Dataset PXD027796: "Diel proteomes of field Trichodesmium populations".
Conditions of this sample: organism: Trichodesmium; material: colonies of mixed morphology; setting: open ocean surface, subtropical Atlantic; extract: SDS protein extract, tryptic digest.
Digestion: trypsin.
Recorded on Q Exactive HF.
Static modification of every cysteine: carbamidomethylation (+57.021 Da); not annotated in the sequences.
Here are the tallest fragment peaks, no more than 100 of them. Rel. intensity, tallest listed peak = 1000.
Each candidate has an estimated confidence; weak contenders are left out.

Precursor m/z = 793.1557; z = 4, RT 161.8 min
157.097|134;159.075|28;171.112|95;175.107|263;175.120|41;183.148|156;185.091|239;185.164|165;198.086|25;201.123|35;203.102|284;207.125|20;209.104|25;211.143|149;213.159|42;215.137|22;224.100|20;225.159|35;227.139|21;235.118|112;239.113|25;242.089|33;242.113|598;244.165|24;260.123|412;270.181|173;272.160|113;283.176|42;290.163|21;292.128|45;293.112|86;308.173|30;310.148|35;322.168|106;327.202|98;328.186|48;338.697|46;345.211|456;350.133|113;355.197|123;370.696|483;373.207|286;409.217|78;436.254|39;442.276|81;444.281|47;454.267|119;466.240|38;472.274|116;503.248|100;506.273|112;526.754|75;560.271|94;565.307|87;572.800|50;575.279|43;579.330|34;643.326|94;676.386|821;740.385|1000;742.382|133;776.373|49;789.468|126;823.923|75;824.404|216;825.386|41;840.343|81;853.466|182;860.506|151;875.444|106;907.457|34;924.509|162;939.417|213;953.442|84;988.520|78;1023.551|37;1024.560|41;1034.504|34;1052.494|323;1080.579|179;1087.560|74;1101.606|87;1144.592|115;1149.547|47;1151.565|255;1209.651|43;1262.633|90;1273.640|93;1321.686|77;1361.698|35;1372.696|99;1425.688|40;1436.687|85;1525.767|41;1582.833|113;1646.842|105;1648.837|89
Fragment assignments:
175.120,y1 +R
506.273,y4 +AIM(ox)
643.326,y5 +H
322.168,y5^2
740.385,y6 +P
370.696,y6^2
853.466,y7 +L
924.509,y8 +A
203.102,b2 +TT
260.123,b3 +G
373.207,b4 +I
472.274,b5 +V
875.444,b18^2
442.276,y4-CH4SO
579.330,y5-CH4SO
676.386,y6-CH4SO
338.697,y6-CH4SO^2
789.468,y7-CH4SO
860.506,y8-CH4SO
907.457,y16-NH3^2
1525.767,y29-H2O^2
185.091,b2-H2O
242.113,b3-H2O
355.197,b4-H2O
454.267,b5-H2O
175.107,a2
345.211,a4
444.281,a5
270.181,internal GIV
272.160,internal TGI
328.186,internal VLD
350.133,internal YEG
503.248,internal PIYE
560.271,internal PIYEG
ID: TTGIVLDSGDGVSHTVPIYEGFALPHAIM(ox)R
Conf.: 90%
Other contenders: none
Elemental formula: C141H221N37O44S
Theoretical neutral mass: 3168.5914 Da
Explained intensity: 59%
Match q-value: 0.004
Residues the ladder does not order: L6-I18, Y19-F22, A27-M29